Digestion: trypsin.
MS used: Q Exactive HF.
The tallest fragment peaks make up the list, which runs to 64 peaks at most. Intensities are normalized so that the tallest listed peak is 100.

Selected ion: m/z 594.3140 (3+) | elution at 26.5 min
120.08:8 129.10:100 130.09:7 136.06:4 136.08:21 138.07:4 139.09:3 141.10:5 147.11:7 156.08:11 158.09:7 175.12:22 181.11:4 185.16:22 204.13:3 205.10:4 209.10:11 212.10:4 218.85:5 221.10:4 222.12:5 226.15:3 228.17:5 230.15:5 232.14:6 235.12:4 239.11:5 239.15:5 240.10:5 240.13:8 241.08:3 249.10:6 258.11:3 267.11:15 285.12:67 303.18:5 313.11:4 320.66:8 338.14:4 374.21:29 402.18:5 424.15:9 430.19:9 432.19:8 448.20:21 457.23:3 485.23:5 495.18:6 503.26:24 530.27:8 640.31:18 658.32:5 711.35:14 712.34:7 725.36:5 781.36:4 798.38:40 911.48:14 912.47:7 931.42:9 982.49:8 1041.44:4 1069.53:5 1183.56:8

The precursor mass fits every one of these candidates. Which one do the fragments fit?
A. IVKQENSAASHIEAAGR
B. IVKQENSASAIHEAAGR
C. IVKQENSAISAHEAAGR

C, namely IVKQENSAISAHEAAGR.

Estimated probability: 99%
Explained peaks: 158.09 -> y1-NH3 | 175.12 -> y1 | 185.16 -> a2 | 226.15 -> b4-H2O(2+) | 232.14 -> y2 | 303.18 -> y3 | 320.66 -> y6(2+) | 338.14 -> int(AHE) | 374.21 -> y4 | 503.26 -> y5 | 640.31 -> y6 | 711.35 -> y7 | 712.34 -> y14-NH3(2+) | 781.36 -> y8-NH3 | 798.38 -> y8 | 911.48 -> y9 | 982.49 -> y10 | 1069.53 -> y11 | 1183.56 -> y12